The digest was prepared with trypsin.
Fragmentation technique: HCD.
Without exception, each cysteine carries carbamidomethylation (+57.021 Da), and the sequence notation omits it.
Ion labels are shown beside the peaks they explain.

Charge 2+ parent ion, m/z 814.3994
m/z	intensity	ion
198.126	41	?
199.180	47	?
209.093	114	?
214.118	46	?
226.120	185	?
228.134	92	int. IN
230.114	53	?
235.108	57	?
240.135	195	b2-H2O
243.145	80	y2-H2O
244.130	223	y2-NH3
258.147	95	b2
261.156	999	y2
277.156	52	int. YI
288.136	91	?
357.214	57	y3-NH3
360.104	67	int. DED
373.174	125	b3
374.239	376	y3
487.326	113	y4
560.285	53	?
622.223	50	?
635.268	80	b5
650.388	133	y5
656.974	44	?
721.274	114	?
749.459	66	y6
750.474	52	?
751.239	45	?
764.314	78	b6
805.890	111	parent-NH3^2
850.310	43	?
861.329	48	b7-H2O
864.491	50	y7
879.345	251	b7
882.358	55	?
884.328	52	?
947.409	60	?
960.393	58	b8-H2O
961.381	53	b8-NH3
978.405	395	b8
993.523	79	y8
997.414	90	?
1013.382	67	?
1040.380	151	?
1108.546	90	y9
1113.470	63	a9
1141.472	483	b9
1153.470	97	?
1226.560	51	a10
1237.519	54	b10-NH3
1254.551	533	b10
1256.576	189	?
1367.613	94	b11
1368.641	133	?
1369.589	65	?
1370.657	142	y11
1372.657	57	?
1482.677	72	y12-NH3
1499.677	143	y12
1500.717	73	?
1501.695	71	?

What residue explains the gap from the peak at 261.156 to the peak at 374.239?
Taking the difference yields 113.083, in agreement with leucine or isoleucine (L/I), residue mass 113.084.

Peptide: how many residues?
13 residues.

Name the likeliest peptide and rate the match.
KEDFDEDVYIINK
Posterior probability: 0.99

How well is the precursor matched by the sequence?
Error +4.0 ppm vs. calculated m/z 814.3961.

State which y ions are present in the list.
y2, y3, y4, y5, y6, y7, y8, y9, y11 and y12.

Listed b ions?
b2, b3, b5, b6, b7, b8, b9, b10 and b11.

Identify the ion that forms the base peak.
The ion observed at m/z 261.156 is y2. It represents the last 2 residues (NK), charge 1+.